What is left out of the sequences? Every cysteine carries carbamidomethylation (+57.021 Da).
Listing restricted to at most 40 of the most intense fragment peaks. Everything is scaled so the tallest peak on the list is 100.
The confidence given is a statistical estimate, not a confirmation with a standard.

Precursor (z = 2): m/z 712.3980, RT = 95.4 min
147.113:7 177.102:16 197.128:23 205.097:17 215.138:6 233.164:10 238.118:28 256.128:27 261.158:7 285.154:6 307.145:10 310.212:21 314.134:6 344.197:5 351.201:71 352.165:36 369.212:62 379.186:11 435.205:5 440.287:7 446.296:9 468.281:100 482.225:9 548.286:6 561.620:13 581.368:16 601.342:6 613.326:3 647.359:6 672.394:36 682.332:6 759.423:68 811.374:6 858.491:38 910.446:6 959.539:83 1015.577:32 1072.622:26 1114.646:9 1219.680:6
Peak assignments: 147.113 -> y1, 446.296 -> y4, 672.394 -> y6, 759.423 -> y7, 858.491 -> y8, 959.539 -> y9, 1072.622 -> y10, 1219.680 -> y11, 205.097 -> b2, 352.165 -> b3, 601.342 -> y11-H2O^2, 548.286 -> b5-H2O, 647.359 -> b6-H2O, 177.102 -> a2, 197.128 -> internal LT-H2O, 215.138 -> internal LT, 233.164 -> internal FL-CO, 261.158 -> internal FL, 314.134 -> internal SPE
Matches:
#1 GFFLTVSPESVLK 0.99
PTMs: none
Chemical formula: C68H106N14O19
Monoisotopic mass: 1422.7759 Da
Cleavages seen: 8 of 12
From protein: Adenosine kinase (ADK, P55263)
Organism: Homo sapiens
Order not fixed by the main ion series: G1-F2, P8-E9, S10-L12

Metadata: The origin of the sample is Homo sapiens. Sample details: strain: NB4; material: cells; medium: RPMI-1640; method: label-free nanoLC-MS/MS, Q Exactive, Top10 HCD. The data were collected using HCD fragmentation.